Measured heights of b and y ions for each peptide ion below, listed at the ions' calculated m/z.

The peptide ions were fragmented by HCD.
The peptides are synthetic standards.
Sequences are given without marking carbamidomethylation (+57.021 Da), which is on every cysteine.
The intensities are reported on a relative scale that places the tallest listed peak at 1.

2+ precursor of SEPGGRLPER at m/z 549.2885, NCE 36
175.1190   0.265 = y1
217.0819   0.066 = b2
304.1616   0.004 = y2
335.7034   0.004 = y5++
364.2141   0.008 = y6++
392.7249   0.006 = y7++
397.7114   0.003 = b8++
401.2143   0.069 = y3
441.2512   1.000 = y8++
505.7725   0.018 = y9++
514.2984   0.053 = y4
584.2787   0.034 = b6
697.3628   0.011 = b7
784.4424   0.012 = y7
794.4155   0.003 = b8
881.4952   0.042 = y8
923.4581   0.120 = b9

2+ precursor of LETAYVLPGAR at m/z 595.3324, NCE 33
175.1190   0.291 = y1
243.1339   0.919 = b2
246.1561   0.073 = y2
257.1608   0.022 = y5++
303.1775   0.047 = y3
344.1816   0.264 = b3
388.2267   0.031 = y7++
400.2303   1.000 = y4
415.2187   0.080 = b4
513.3143   0.775 = y5
578.2820   0.054 = b5
612.3828   0.887 = y6
677.3505   0.049 = b6
775.4461   0.933 = y7
790.4345   0.033 = b7
846.4832   0.355 = y8
947.5309   0.707 = y9
1076.5735   0.086 = y10

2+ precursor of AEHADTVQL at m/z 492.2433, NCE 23
132.1019   0.388 = y1
260.1605   0.367 = y2
362.6667   0.229 = b7++
409.1830   0.066 = b4
426.6960   0.303 = b8++
524.2100   0.066 = b5
625.2576   0.507 = b6
724.3260   1.000 = b7
852.3846   0.539 = b8

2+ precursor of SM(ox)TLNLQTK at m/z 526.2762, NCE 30
147.1128   0.100 = y1
235.0747   0.398 = b2
248.1605   0.194 = y2
336.1224   0.147 = b3
358.7187   0.014 = y6++
376.2191   0.122 = y3
449.2065   0.008 = b4
482.7602   0.026 = y8++
489.3031   0.137 = y4
563.2494   0.018 = b5
603.3461   0.365 = y5
676.3334   0.022 = b6
716.4301   0.344 = y6
817.4778   1.000 = y7

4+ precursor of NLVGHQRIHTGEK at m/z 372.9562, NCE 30
147.1128   0.246 = y1
167.0921   0.092 = y3++
217.6159   0.035 = y4++
228.1343   0.075 = b2
276.1554   0.041 = y2
286.1454   0.011 = y5++
327.2027   0.013 = b3
333.1768   0.168 = y3
342.6874   0.080 = y6++
369.2002   0.322 = y9+++
388.2074   1.000 = y10+++
420.7379   0.064 = y7++
421.2302   0.432 = y11+++
434.2245   0.233 = y4
448.2373   0.011 = b12+++
484.7672   0.398 = y8++
553.2967   0.169 = y9++
571.2834   0.065 = y5
581.8074   0.537 = y10++
631.3416   0.067 = y11++
684.3675   0.028 = y6
840.4686   0.039 = y7
968.5272   0.011 = y8

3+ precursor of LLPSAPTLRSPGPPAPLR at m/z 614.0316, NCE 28
175.1190   0.017 = y1
227.1754   0.105 = b2
288.2030   0.006 = y2
325.7029   0.024 = y6++
482.2973   0.020 = b5
553.3456   0.042 = y5
580.8486   0.005 = y11++
631.3724   0.045 = y12++
679.8988   0.897 = y13++
680.3978   0.588 = b7
707.4199   0.008 = y7
715.4174   0.339 = y14++
758.9333   0.405 = y15++
804.4727   0.007 = y8
807.4597   1.000 = y16++
891.5047   0.008 = y9

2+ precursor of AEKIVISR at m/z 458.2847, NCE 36
175.1190   0.335 = y1
201.0870   0.090 = b2
262.1510   0.129 = y2
358.2449   0.047 = y6++
375.2350   0.277 = y3
442.2660   0.094 = b4
474.3035   1.000 = y4
587.3875   0.980 = y5
715.4825   0.271 = y6

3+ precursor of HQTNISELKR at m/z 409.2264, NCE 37
175.1190   0.989 = y1
184.0899   0.003 = b3++
208.6526   0.076 = y3++
241.1113   0.032 = b4++
266.1248   1.000 = b2
273.1739   0.006 = y4++
297.6534   0.008 = b5++
303.2139   0.360 = y2
316.6899   0.073 = y5++
341.1694   0.014 = b6++
367.1725   0.258 = b3
373.2320   0.012 = y6++
416.2980   0.678 = y3
430.2534   0.004 = y7++
481.2154   0.891 = b4
545.3406   0.525 = y4
594.2994   0.119 = b5
632.3726   0.973 = y5
681.3315   0.011 = b6
745.4567   0.064 = y6
810.3741   0.004 = b7
859.4996   0.031 = y7
960.5472   0.011 = y8

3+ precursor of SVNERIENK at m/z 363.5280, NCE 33
147.1128   1.000 = y1
187.1077   0.377 = b2
261.1557   0.592 = y2
390.1983   0.095 = y3
394.7167   0.106 = y6++
451.7382   0.795 = y7++
501.2724   0.146 = y8++
503.2824   0.074 = y4
788.4261   0.150 = y6
902.4690   0.213 = y7

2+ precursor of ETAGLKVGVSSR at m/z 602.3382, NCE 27
175.1190   0.152 = y1
231.0975   0.080 = b2
349.1830   0.133 = y3
359.1561   0.180 = b4
366.7218   0.071 = y7++
423.2638   0.042 = y8++
448.2514   0.061 = y4
451.7745   0.205 = y9++
472.2402   0.197 = b5
487.2931   0.702 = y10++
505.2729   0.816 = y5
537.8170   0.487 = y11++
600.3351   0.053 = b6
604.3413   1.000 = y6
699.4036   0.242 = b7
732.4363   0.869 = y7
845.5203   0.169 = y8
855.4935   0.052 = b9
902.5418   0.328 = y9
973.5789   0.251 = y10